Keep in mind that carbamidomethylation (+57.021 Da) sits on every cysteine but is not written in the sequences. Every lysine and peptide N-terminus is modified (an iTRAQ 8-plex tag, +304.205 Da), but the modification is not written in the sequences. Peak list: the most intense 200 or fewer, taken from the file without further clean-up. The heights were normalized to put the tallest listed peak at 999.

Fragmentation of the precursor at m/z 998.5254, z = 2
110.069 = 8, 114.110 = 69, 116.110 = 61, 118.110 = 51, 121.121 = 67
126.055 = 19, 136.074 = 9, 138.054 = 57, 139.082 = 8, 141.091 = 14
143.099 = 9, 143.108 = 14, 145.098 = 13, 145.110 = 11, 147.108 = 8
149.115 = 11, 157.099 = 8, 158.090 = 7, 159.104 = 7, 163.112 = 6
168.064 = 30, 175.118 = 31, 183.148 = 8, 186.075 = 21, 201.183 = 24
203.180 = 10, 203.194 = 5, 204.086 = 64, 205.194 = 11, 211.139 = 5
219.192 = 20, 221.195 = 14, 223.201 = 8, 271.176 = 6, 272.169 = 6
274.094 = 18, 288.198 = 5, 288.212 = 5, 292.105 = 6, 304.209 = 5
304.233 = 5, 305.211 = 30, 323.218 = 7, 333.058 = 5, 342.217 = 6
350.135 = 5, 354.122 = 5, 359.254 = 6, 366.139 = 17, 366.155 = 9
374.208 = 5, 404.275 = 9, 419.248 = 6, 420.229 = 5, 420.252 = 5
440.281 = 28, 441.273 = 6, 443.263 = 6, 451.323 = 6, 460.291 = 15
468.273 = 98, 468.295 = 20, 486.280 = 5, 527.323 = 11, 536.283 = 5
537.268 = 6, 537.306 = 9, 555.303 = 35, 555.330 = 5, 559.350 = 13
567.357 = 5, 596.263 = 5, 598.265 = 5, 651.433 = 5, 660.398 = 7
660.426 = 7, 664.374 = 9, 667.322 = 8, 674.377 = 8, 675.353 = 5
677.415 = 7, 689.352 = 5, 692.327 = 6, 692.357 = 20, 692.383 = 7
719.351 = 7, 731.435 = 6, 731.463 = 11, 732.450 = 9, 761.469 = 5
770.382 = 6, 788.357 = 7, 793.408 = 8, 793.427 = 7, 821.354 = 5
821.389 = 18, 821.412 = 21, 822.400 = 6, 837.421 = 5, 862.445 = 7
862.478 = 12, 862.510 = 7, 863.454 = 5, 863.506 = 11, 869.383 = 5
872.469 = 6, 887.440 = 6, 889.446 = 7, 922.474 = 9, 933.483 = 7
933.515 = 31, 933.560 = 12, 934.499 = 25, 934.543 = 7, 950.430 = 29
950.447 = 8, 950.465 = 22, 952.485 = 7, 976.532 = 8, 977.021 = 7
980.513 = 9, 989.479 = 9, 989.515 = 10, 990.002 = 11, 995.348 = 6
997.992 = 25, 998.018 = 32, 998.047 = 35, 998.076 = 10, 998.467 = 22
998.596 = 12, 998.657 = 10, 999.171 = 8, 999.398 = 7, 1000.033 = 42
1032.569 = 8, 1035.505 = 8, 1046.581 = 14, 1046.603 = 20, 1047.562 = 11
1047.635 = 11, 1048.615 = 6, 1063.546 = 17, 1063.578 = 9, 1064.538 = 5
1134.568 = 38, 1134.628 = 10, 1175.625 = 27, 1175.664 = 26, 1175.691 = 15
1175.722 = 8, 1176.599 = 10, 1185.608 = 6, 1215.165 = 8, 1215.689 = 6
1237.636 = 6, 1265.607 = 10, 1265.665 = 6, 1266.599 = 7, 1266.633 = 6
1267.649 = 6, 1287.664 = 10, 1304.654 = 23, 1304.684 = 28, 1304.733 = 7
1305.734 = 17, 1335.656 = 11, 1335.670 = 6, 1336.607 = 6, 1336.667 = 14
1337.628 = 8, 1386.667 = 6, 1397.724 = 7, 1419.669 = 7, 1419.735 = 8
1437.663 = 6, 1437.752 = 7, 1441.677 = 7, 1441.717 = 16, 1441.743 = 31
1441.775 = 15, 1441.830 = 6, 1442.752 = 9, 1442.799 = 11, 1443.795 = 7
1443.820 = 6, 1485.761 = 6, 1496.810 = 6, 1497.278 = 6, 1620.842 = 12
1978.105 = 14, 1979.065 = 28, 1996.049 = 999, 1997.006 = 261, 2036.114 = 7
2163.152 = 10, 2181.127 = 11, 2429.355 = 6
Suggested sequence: YSHEEIAMATVTALR (prob. 99%)
Modifications: only the fixed ones | Calculated monoisotopic mass: 1995.0402 Da | Mass error: -2.0 ppm | Bond coverage: 13 of 14 | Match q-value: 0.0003 | Protein's organism: Felis catus
Peak annotations:
m/z 175.118: y1 +R
m/z 288.198: y2 +L
m/z 460.291: y4 +TA
m/z 559.350: y5 +V
m/z 660.398: y6 +T
m/z 731.435: y7 +A
m/z 862.478: y8 +M
m/z 933.515: y9 +A
m/z 1046.603: y10 +I
m/z 1175.664: y11 +E
m/z 1304.684: y12 +E
m/z 1441.743: y13 +H
m/z 468.273: b1 +Y
m/z 555.303: b2 +S
m/z 692.357: b3 +H
m/z 821.412: b4 +E
m/z 950.465: b5 +E
m/z 1063.546: b6 +I
m/z 1134.568: b7 +A
m/z 1265.607: b8 +M
m/z 1336.667: b9 +A
m/z 719.351: b10++ +T
m/z 158.090: y1-NH3
m/z 271.176: y2-NH3
m/z 342.217: y3-NH3
m/z 443.263: y4-NH3
m/z 1287.664: y12-NH3
m/z 537.306: b2-H2O
m/z 1419.669: b10-H2O
m/z 440.281: a1
m/z 527.323: a2
m/z 664.374: a3
m/z 793.408: a4
m/z 989.515: prec-H2O++
m/z 990.002: prec-NH3++
m/z 1996.049: prec
m/z 110.069: immonium H
m/z 136.074: immonium Y
m/z 305.211: intact tag
m/z 114.110: reporter ion
m/z 116.110: reporter ion
m/z 118.110: reporter ion
m/z 121.121: reporter ion
m/z 1266.599: b8 M+1
m/z 1442.752: y13 M+1

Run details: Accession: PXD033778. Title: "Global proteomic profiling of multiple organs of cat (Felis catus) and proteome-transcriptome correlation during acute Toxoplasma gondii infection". In terms of species, the sample is from Felis catus. Recorded for this sample: time: 7 days post-infection. Enzymatic digestion was performed using trypsin. Run on TripleTOF 5600.